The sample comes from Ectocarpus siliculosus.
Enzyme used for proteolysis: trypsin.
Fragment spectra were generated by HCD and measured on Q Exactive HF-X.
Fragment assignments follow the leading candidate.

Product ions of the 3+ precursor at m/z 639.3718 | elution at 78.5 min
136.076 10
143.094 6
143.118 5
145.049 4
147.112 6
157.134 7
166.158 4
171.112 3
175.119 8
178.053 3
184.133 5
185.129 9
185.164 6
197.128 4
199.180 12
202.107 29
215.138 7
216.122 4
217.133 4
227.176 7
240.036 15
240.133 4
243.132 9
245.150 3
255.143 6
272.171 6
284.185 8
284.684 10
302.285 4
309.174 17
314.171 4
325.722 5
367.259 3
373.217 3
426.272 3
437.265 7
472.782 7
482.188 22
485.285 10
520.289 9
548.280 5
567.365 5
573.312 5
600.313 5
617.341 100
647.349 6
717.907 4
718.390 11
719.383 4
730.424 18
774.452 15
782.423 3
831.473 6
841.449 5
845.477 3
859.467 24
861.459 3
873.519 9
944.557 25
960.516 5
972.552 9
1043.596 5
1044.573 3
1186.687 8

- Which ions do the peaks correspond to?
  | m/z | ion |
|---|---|
| 175.119 | y1 |
| 272.171 | y2 |
| 373.217 | y3 |
| 520.289 | y4 |
| 617.341 | y5 |
| 309.174 | y5++ |
| 730.424 | y6 |
| 859.467 | y7 |
| 972.552 | y8 |
| 1043.596 | y9 |
| 845.477 | y16++ |
| 227.176 | b2 |
| 774.452 | b8 |
| 873.519 | b9 |
| 437.265 | b9++ |
| 944.557 | b10 |
| 472.782 | b10++ |
| 1186.687 | b12 |
| 255.143 | y2-NH3 |
| 600.313 | y5-NH3 |
| 841.449 | y7-H2O |
| 199.180 | a2 |
| 143.118 | int IG-CO |
| 157.134 | int AI-CO |
| 171.112 | int IG |
| 185.129 | int AI |
| 215.138 | int IE-CO |
| 243.132 | int IE |
| 314.171 | int AIE |

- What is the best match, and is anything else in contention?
  LIGKGTGFVAIEIPFTPR - almost certain

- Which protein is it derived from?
  ATP-dependent Clp protease ATP-binding subunit clpA homolog (clpC, D1J7B8), residues 66 to 83.

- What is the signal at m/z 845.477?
  m/z 845.477: y16++, the last 16 residues (GKGTGFVAIEIPFTPR), charge 2+.